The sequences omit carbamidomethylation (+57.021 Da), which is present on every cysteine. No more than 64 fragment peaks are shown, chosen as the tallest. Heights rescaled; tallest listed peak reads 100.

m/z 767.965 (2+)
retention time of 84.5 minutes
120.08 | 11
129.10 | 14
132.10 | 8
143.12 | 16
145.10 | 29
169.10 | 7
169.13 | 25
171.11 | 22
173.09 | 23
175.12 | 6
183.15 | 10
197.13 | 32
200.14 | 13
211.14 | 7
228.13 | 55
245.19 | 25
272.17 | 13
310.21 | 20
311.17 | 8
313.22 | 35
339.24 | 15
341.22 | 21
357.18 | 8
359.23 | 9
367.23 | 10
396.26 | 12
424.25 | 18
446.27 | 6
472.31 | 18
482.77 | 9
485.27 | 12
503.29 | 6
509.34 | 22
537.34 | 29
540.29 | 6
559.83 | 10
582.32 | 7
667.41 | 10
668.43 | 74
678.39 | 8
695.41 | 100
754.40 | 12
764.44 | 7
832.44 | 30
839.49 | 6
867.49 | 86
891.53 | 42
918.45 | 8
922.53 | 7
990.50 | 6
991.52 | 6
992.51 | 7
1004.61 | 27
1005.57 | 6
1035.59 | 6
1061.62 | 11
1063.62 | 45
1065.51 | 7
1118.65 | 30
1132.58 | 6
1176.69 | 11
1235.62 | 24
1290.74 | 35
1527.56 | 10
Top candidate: TAPLKENIPVLGGLL (high)
Measured neutral mass: 1533.915 Da
Identified fragments:
132.10,y(1)
245.19,y(2)
359.23,y(4)
472.31,y(5)
668.43,y(7)
173.09,b(2)
754.40,b(7)
867.49,b(8)
482.77,b(9)²⁺
1063.62,b(10)
1176.69,b(11)
1290.74,b(13)
341.22,y(4)-H2O
145.10,a(2)
228.13,int. LGG
310.21,int. IPV
339.24,int. PLK
357.18,int. ENI
367.23,int. PVLG
424.25,int. NIPV
485.27,int. LKEN
537.34,int. PVLGGL
582.32,int. PLKEN
695.41,int. PLKENI

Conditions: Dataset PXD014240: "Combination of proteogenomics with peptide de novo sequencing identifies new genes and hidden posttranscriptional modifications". The sample originates from Sordaria macrospora. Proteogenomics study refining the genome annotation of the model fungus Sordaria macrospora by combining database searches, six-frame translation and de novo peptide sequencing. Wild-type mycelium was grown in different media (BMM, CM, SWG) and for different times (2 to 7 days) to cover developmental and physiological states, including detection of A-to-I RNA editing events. The sample: strain: R19027 (wild type); genotype: wild type; genome: PRJNA391581; material: mycelium; time: 7 days; medium: BMM liquid medium; method: trypsin digestion, pH 8. The peptides result from digestion with trypsin.